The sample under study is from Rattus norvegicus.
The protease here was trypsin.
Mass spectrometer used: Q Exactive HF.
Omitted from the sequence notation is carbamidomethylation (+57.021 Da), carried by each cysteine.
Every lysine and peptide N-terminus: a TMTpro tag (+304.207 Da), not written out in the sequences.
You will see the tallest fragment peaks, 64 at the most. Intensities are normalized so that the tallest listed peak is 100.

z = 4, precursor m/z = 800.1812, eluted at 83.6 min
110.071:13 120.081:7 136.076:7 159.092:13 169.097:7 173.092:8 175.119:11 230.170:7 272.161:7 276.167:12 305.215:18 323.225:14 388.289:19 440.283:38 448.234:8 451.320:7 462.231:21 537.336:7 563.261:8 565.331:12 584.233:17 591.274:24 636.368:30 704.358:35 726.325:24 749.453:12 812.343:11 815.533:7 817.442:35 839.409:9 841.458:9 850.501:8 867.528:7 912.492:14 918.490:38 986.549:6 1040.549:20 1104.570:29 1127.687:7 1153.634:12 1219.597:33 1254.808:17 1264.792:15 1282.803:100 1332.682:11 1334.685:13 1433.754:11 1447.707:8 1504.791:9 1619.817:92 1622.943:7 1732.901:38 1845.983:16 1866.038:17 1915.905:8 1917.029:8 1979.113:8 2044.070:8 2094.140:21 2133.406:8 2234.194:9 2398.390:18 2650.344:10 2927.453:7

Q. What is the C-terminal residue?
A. R = arginine.

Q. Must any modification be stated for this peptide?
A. No.

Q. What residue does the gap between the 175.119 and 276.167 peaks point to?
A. The gap comes to 101.048. The residue that fits is threonine (T), residue mass 101.048.

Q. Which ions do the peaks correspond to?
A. 175.12 = y1 +R; 276.17 = y2 +T; 462.23 = y4 +GE; 591.27 = y5 +E; 704.36 = y6 +L; 817.44 = y7 +L; 918.49 = y8 +T; 1104.57 = y9 +W; 1219.60 = y10 +D; 1332.68 = y11 +I; 1447.71 = y12 +D; 1915.91 = y16; 565.33 = b2 +YP; 636.37 = b3 +A; 749.45 = b4 +L; 850.50 = b5 +T; 1282.80 = b6 +K; 1622.94 = b9 +PEN; 1866.04 = b11 +QD; 1979.11 = b12 +I; 2094.14 = b13 +D; 1264.79 = b6-18; 440.28 = a1; 537.34 = a2; 1254.81 = a6; 169.10 = int(PA); 584.23 = int(PENQD); 815.53 = int(PALTK); 136.08 = immonium Y; 159.09 = immonium W; 305.22 = tag ion

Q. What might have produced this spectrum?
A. YPALTKPENQDIDWTLLEGETR
Match probability: 99%

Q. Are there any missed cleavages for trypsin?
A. No.

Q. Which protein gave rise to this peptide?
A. Plastin-3 (Pls3, Q63598), residues 377 to 398.

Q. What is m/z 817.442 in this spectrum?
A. The peak at m/z 817.442 is assigned to y7, which represents the last 7 residues (LLEGETR), charge 1+.